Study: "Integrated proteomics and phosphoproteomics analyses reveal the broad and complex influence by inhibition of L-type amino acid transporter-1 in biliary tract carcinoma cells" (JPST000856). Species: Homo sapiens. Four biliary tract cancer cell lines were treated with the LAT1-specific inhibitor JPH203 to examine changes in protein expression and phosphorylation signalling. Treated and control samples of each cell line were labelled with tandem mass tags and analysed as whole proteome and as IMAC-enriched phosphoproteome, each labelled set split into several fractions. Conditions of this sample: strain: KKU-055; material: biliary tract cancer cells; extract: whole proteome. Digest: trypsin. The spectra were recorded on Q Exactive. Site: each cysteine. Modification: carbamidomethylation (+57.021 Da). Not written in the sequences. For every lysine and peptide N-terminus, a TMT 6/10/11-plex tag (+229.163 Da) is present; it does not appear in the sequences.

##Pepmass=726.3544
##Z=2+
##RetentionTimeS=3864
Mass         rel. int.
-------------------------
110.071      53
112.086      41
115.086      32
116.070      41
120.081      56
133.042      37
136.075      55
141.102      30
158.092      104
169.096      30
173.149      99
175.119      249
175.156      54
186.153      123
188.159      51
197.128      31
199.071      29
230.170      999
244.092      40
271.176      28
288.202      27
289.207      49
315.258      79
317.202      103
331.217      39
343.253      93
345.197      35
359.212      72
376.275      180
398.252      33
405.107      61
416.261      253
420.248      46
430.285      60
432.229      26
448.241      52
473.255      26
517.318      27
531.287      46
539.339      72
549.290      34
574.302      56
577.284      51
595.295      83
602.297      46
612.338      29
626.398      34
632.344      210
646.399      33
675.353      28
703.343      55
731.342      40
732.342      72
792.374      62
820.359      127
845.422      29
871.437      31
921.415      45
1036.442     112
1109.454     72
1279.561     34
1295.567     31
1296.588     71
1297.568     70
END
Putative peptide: LSSDCEDQIR (0.99)
Modified residues: only the fixed ones | Cleavages seen: 9 of 9 | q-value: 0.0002 | Species: Homo sapiens | Stretches of unproven order: none
Identified fragments: y1 = 175.119; y2 = 288.202; y3 = 416.261; y4 = 531.287; y6 = 820.359; y9 = 1109.454; b1 = 343.253; b2 = 430.285; b3 = 517.318; b4 = 632.344; b5 = 792.374; b6 = 921.415; b7 = 1036.442; y1-NH3 = 158.092; y2-NH3 = 271.176; y3-H2O = 398.252; a1 = 315.258; int(DCE) = 405.107; imm R-NH3 = 112.086; imm C(cam) = 133.042; tag ion = 230.170